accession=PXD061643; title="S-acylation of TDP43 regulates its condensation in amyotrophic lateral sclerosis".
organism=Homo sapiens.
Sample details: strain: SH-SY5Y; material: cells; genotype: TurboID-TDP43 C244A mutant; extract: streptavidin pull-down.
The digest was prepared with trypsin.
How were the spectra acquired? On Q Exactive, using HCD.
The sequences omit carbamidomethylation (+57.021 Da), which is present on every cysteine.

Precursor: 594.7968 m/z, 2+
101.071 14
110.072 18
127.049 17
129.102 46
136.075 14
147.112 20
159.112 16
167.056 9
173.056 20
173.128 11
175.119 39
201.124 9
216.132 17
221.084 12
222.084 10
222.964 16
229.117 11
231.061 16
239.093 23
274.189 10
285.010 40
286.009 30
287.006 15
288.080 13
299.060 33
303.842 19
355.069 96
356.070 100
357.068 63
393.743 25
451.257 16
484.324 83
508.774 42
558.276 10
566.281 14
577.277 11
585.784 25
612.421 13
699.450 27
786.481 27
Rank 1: GDDDSSKPIVR [almost certain, 99%]
Modified residues: none
Theoretical neutral mass: 1187.5782 Da
Error: +0.7 ppm
Bonds covered: 9 of 10
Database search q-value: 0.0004
From protein: GPALPP motifs-containing protein 1 (GPALPP1, Q8IXQ4)
Species: Homo sapiens
Order not shown by the fragments: P8-I9
What each peak is:
175.119	y1
274.189	y2
484.324	y4
612.421	y5
699.450	y6
786.481	y7
393.743	y7++
451.257	y8++
508.774	y9++
566.281	y10++
173.056	b2
288.080	b3
585.784	prec-H2O++